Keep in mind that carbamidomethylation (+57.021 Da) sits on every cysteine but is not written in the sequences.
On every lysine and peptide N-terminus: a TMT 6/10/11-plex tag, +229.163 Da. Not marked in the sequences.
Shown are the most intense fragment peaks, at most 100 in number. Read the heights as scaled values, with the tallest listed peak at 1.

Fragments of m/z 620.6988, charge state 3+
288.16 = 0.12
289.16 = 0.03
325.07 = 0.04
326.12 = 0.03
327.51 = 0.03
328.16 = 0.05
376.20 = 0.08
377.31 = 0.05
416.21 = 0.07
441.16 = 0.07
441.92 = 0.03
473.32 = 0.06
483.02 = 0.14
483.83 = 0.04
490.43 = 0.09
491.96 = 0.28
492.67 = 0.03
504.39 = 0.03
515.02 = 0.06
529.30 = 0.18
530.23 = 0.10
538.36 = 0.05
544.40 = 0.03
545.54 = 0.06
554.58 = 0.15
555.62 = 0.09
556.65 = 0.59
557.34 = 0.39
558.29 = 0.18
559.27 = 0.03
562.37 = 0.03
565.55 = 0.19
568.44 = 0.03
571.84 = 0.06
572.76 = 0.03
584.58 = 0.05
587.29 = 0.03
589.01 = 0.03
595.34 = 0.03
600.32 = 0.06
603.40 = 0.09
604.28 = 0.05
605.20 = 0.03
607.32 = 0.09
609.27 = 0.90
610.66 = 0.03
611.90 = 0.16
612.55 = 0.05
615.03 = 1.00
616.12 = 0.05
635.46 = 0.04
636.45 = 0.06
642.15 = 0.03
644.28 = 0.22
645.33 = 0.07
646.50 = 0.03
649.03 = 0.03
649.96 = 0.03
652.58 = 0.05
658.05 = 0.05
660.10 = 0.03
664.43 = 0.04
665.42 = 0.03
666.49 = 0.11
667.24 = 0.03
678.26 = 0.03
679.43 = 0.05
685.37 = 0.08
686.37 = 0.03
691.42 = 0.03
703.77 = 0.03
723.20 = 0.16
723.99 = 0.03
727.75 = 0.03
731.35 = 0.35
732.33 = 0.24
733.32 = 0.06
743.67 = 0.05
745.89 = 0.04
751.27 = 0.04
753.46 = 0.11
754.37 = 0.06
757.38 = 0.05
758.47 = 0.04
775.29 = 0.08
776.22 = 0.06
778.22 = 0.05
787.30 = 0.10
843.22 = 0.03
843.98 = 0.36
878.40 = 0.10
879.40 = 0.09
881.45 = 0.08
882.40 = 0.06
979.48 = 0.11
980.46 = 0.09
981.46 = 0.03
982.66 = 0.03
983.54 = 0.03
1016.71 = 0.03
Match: ITIPVQTFSN[Deamidated]LQIR, secure
PTMs: deamidation on N10; Formula: C82[13C]4H143N20[15N]O24; Calculated mass: 1859.0719 Da; Error: +1.4 ppm; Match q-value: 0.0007; Organism: Homo sapiens; Neutral mass: 1859.075 Da; Residues whose order the peaks leave open: I1-I3, P4-V5
Fragment ions: y2 at 288.16, y8^2 at 490.43, b7^2 at 491.96, y4 at 529.30, y9^2 at 554.58, b3 at 557.34, b3 M+1 at 558.29, b8^2 at 565.55, b9^2 at 609.27, parent-H2O^3 at 615.03, y5 at 644.28, y5 M+1 at 645.33, b10^2 at 666.49, b11^2 at 723.20, y6 at 731.35, b5 at 753.46, b5 M+1 at 754.37, b12^2 at 787.30, b13^2 at 843.98, y7 at 878.40, b6 at 881.45, y8 at 979.48, b7 at 982.66

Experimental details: The sample under study is from Homo sapiens. For digestion, trypsin was used. Note that the data were acquired on Orbitrap Fusion with CID fragmentation. Fragment tolerance: 0.5 m/z.